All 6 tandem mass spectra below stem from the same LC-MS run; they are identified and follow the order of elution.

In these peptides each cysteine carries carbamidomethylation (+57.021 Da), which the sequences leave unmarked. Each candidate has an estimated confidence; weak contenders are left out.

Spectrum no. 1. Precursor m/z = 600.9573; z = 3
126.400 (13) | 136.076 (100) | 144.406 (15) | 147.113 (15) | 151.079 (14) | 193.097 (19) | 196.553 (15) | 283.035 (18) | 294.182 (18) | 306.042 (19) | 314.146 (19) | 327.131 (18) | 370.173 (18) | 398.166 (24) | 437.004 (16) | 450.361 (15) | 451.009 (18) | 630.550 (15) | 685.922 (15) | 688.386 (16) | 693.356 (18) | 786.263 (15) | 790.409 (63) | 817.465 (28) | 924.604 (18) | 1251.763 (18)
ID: GANAVGYTNYPDNAVFK - probable, 90%
Modifications: none
Calculated mass: 1799.8479 Da
Error: +1.2 ppm
Organism: Sparus aurata
Order not shown by the fragments: G1-A4, V5-Y10, D12-V15
Peak labels:
y1 147.113
y2 294.182
y6 693.356
y7 790.409
b4 314.146
internal-PDN 327.131
internal-PDNA 398.166
imm Y 136.076

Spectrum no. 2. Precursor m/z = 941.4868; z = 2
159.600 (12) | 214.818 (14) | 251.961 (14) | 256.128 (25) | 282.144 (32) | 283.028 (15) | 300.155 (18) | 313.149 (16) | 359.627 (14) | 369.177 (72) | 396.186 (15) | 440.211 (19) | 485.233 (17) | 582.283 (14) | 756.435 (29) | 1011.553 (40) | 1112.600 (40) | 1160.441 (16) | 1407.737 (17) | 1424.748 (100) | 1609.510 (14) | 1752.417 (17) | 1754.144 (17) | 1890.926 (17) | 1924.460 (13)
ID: (+42.01)-ASVSAPSQTAPSPTAALQR - probable, 90%
Modifications: acetylation on the N-terminus
Calculated mass: 1880.9592 Da
Error: -0.1 ppm
Organism: Sparus aurata
Order not shown by the fragments: A1-V3, S4-A5, P6-Q8, A10-S12, P13-R19
Peak labels:
y7 756.435
y10 1011.553
y11 1112.600
y14 1424.748
b3 300.155
b3-H2O 282.144
b4-H2O 369.177
b5-H2O 440.211
internal-SAP 256.128
internal-PSQ 313.149
internal-PSQTA 485.233
internal-PSQTAP 582.283

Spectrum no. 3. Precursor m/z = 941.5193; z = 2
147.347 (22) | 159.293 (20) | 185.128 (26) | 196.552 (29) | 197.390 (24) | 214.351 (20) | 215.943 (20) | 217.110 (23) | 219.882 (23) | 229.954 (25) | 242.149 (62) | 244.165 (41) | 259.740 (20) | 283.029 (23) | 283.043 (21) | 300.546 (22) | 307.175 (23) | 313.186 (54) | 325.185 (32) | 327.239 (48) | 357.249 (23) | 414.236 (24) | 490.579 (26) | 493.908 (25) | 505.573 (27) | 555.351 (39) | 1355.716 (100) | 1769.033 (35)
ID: IGAIATPDFIQEAPTLPK - probable, 90%
Modifications: none
Calculated mass: 1881.0248 Da
Error: -0.4 ppm
Organism: Sparus aurata
Order not shown by the fragments: I1-A3, I4-T6, P7-A13, P14-T15, P17-K18
Peak labels:
y2 244.165
y3 357.249
y5 555.351
y12 1355.716
b3 242.149
internal-GAIA 313.186

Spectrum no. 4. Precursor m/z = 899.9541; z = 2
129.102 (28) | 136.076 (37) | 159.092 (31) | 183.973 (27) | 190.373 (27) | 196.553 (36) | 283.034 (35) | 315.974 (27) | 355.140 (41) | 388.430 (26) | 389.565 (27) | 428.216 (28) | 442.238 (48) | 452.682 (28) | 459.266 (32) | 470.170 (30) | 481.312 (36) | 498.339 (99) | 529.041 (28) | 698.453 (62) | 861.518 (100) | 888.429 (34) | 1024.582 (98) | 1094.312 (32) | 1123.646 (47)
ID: EGWDSTVYYTVPLIR - probable, 90%
Modifications: none
Calculated mass: 1797.8938 Da
Error: -0.1 ppm
Organism: Sparus aurata
Order not shown by the fragments: E1-T6, T10-V11, P12-R15
Peak labels:
y4 498.339
y6 698.453
y7 861.518
y8 1024.582
y9 1123.646
y4-NH3 481.312
b3-H2O 355.140
b4-H2O 470.170
imm Y 136.076
imm W 159.092

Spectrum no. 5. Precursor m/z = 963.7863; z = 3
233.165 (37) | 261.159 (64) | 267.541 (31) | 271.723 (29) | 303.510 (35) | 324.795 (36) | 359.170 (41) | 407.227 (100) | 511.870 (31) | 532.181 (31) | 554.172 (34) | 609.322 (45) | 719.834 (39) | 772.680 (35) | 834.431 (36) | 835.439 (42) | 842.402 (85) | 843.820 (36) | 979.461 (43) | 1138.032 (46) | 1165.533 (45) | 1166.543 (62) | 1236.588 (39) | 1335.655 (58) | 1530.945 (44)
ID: LFACQQDFSPFNVVAWHGNYTPYK - probable, 90%
Modifications: only the fixed ones
Calculated mass: 2888.3381 Da
Error: -0.3 ppm
Organism: Sparus aurata
Order not shown by the fragments: L1-F2, A3-V13, G18-T21, P22-K24
Peak labels:
y3 407.227
y7 842.402
y8 979.461
y9 1165.533
y10 1236.588
y11 1335.655
b2 261.159
a2 233.165
internal-PFN 359.170
internal-CQQD 532.181
y9 iso1 1166.543

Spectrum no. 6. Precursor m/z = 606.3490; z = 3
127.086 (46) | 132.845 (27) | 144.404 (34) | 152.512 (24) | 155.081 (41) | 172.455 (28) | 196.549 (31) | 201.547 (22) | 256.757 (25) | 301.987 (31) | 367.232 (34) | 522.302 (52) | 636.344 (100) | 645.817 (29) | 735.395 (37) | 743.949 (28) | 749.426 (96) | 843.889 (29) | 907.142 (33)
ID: GPLVFLEQALINYALR - probable, 90%
Modifications: none
Calculated mass: 1816.0247 Da
Error: +0.3 ppm
Organism: Sparus aurata
Order not shown by the fragments: G1-P2, L3-V4, F5-L10, Y13-R16
Peak labels:
y4 522.302
y5 636.344
y6 749.426
b2 155.081
b4 367.232
a2 127.086

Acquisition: Sample source (organism): Sparus aurata. Recorded for this sample: material: liver; trial: hypoxia; time: 48 h. Cleavage enzyme: trypsin. These spectra were measured on Q Exactive.